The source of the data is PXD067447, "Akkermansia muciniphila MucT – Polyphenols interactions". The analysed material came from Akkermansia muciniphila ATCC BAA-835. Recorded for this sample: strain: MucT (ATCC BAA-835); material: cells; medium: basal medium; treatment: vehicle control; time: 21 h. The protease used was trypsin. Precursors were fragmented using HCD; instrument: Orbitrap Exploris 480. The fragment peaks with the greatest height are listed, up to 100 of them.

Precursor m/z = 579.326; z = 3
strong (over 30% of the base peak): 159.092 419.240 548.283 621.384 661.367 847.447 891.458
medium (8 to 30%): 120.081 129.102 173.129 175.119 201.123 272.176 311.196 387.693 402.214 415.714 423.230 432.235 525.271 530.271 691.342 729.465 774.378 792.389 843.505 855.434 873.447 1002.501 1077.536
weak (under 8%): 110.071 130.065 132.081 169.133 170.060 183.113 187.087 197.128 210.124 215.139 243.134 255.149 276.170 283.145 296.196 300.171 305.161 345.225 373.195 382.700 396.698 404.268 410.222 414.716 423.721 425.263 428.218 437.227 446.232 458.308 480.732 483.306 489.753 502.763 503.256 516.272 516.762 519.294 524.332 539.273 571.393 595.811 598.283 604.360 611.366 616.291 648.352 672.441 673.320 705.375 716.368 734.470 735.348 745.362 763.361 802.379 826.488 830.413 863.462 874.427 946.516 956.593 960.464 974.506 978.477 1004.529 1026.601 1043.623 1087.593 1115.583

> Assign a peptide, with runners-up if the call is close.
NRLVQEDFLPVLHR
Estimated probability: 99%
Also possible: none

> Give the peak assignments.
- 110.071: immonium H
- 120.081: immonium F
- 175.119: y1
- 311.196: y5^2
- 425.263: y3
- 428.218: b7^2
- 483.306: b4
- 524.332: y4
- 604.360: y5-NH3
- 611.366: b5
- 621.384: y5
- 734.470: y6
- 855.434: b7
- 974.506: a8
- 1002.501: b8
- 1087.593: a9
- 1115.583: b9
Probable second peptide in the scan: KFKDGDTVWIEPFR, charge 3, m/z 579.97; its peaks: b2 276.170, b3 404.268, y3 419.240, b4 519.294, y4 548.283, y5 661.367, b6 691.342, b7 792.389, y6 847.447, b8 891.458, y7 946.516, b9 1077.536